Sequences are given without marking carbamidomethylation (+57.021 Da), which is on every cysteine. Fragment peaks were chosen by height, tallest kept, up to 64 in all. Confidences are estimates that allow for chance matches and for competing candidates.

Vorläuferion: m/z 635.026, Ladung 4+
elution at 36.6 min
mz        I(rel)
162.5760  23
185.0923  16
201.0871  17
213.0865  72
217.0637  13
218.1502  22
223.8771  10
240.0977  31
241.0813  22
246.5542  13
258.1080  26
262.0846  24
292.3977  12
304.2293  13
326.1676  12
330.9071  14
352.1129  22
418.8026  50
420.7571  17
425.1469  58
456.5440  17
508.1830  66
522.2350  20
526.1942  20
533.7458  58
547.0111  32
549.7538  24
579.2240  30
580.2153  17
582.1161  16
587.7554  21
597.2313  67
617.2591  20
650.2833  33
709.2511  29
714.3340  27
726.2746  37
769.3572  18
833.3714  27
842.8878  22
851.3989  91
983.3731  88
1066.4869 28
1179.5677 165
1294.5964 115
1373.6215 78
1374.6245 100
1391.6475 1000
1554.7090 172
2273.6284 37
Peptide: M[Oxidation]NYTAEQEYPDLSQHNNHMAK (99%)
Modifications: oxidation on M1 | Monoisotopic mass: 2536.0747 Da | Bond coverage: 13 of 20 | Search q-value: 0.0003 | Stretches of unproven order: M1-N2, Q7-E8, S13-Q14, N16-M19, A20-K21
Peak assignments: 185.0923 int PD-CO, 201.0871 int AE, 213.0865 int PD, 218.1502 y2, 240.0977 int EQ-H2O, 258.1080 int EQ, 262.0846 b2, 326.1676 int PDL, 425.1469 b3, 508.1830 b4-H2O, 526.1942 b4, 533.7458 y9²⁺, 579.2240 b5-H2O, 580.2153 b5-NH3, 597.2313 b5, 709.2511 b6-NH3, 714.3340 y6, 726.2746 b6, 833.3714 y14-H2O²⁺, 851.3989 y7, 983.3731 b8, 1066.4869 y9, 1179.5677 y10, 1294.5964 y11, 1373.6215 y12-H2O, 1374.6245 y12-NH3, 1391.6475 y12, 1554.7090 y13

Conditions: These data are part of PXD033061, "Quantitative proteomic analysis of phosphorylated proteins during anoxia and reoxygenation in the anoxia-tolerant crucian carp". Species sampled: Carassius carassius. Sample details: material: brain; extract: phosphopeptides (TiO2 enrichment). Digestion enzyme: trypsin. Acquisition was done on Q Exactive.